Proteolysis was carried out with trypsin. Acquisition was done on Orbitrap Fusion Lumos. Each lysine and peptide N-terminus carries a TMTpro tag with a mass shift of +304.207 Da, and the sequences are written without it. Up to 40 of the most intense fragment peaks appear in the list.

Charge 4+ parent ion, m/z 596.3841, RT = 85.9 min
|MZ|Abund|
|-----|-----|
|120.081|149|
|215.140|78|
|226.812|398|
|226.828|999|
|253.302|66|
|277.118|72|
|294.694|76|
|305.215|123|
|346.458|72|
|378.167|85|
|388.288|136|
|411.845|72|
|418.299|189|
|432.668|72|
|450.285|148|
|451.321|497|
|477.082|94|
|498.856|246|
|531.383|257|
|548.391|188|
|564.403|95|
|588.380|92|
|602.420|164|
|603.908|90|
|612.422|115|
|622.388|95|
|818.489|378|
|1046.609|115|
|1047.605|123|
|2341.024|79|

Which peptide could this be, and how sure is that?
LLATDIDLQVLKK
Assignment confidence: 98%

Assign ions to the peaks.
m/z 451.321: y1
m/z 498.856: y3^2
m/z 548.391: y4^2
m/z 612.422: y5^2
m/z 418.299: b1
m/z 531.383: b2
m/z 602.420: b3
m/z 818.489: b5
m/z 1046.609: b7
m/z 603.908: y5-NH3^2
m/z 305.215: tag ion
m/z 1047.605: b7 iso1

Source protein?
protein-glutamate O-methyltransferase (cheR, Q6MHS2), residues 155 to 167.

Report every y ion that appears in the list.
y1, y3, y4 and y5.

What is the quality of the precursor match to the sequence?
Theory gives m/z 596.3843; the error is then -0.3 ppm.